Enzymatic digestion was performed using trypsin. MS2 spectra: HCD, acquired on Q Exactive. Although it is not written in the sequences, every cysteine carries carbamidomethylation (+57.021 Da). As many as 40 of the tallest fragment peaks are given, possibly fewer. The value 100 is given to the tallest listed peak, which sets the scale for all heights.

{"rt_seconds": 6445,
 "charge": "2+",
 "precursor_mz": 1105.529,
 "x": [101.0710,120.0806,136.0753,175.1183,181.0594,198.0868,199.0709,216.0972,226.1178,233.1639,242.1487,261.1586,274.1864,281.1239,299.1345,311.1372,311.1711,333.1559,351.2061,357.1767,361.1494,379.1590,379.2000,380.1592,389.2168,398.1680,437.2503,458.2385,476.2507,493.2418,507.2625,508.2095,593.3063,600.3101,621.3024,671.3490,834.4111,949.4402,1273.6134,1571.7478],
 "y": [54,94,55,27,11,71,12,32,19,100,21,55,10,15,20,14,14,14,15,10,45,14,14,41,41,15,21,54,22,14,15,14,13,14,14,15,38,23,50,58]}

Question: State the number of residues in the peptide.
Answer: It contains 18 residues.

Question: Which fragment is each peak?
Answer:
101.0710 → imm. Q
120.0806 → imm. F
136.0753 → imm. Y
175.1183 → y1
198.0868 → internal QS-H2O
216.0972 → internal QS
226.1178 → internal PQ
233.1639 → a2
242.1487 → internal IQ
261.1586 → b2
274.1864 → y2
281.1239 → internal PSN-H2O
299.1345 → internal PSN
361.1494 → internal QSY-H2O
379.1590 → internal QSY
389.2168 → b3
398.1680 → internal YAY
437.2503 → y3
458.2385 → b4-H2O
476.2507 → b4
600.3101 → y4
621.3024 → b5-H2O
671.3490 → y5
834.4111 → y6
949.4402 → y7
1273.6134 → y10
1571.7478 → y13

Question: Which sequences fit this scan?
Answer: FIQSYPSNPQVDYAYYVR, probability 0.99